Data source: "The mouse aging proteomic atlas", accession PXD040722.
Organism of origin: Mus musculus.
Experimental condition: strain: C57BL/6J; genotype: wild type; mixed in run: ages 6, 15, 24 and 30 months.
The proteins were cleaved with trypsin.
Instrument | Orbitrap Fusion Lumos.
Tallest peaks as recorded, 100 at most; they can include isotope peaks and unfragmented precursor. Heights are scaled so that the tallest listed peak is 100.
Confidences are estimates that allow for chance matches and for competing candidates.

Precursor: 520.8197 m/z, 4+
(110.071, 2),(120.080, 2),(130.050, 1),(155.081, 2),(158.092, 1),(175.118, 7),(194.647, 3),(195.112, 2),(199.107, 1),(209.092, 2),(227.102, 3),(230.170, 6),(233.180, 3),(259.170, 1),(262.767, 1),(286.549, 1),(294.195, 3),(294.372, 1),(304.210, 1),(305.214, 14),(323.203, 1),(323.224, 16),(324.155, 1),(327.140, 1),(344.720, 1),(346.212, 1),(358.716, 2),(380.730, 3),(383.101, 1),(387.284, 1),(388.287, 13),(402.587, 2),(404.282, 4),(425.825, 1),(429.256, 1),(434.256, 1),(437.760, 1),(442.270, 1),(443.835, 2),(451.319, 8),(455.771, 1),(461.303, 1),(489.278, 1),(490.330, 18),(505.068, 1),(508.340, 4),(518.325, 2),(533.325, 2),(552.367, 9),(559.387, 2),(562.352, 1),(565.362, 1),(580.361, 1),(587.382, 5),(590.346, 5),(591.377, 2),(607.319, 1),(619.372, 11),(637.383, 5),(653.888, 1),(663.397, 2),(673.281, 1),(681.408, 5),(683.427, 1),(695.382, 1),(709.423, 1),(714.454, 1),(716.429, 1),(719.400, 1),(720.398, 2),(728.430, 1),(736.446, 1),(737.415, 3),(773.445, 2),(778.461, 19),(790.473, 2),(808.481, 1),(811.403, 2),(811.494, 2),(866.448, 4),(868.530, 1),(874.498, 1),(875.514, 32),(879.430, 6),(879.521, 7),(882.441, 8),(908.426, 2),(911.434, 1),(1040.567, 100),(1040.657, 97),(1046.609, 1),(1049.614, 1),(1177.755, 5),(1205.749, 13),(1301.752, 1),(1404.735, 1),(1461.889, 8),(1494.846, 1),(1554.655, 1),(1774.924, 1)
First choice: GK[TMTpro]EPGK[TMTpro]PPETK[TMTpro]
Confidence: confident
Precursor mass error: -0.6 ppm
Share of listed intensity explained: 31%
Bond coverage: 9 of 10
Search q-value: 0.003
Source protein: Triadin (Trdn, E9Q9K5)
Protein's organism: Mus musculus
Residues the ladder does not order: G1-K2
Marked peaks: 875.514 is y5, 778.461 is y4, 490.330 is b2, 305.214 is intact tag, 1205.749 is b6, 619.372 is b3, 552.367 is y2, 1461.889 is y8, 451.319 is y1, 587.382 is int PGK[TMTpro], 681.408 is y3, 1177.755 is a6, 380.730 is y4-H2O²⁺, 663.397 is y3-H2O, 773.445 is b5, 402.587 is b6³⁺, 358.716 is b4²⁺, 591.377 is a3, 716.429 is b4, 324.155 is int PPE, 429.256 is y5-H2O²⁺